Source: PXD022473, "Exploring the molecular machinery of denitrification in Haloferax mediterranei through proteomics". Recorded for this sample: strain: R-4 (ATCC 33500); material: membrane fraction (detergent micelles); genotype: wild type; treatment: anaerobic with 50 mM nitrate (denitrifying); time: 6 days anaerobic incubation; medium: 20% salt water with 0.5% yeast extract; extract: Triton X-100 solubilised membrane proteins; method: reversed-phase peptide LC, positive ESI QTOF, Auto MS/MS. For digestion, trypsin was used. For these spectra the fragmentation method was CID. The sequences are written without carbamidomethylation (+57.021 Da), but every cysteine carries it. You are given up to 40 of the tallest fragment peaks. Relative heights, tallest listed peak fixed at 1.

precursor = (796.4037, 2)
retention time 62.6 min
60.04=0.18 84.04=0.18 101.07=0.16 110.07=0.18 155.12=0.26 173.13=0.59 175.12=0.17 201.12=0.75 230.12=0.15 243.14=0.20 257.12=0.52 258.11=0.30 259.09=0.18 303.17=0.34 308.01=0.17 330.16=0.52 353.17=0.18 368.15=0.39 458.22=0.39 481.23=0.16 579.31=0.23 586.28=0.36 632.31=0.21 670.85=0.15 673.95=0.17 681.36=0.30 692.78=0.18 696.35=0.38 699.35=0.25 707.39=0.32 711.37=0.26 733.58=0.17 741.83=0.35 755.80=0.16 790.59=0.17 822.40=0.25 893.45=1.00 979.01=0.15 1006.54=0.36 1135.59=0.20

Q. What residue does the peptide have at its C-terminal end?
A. Arginine, R.

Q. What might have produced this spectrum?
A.
#1 SIEQQIADQYIQR: very strong

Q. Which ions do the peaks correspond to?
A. 60.04 a1; 173.13 a2; 201.12 b2; 258.11 internal-EQ; 330.16 b3; 458.22 b4; 586.28 b5; 681.36 b6-H2O; 696.35 y11(2+); 699.35 b6; 707.39 y5; 822.40 y6; 893.45 y7; 1006.54 y8

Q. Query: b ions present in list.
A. b2, b3, b4, b5 and b6.

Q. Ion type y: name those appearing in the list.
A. y5, y6, y7, y8 and y11.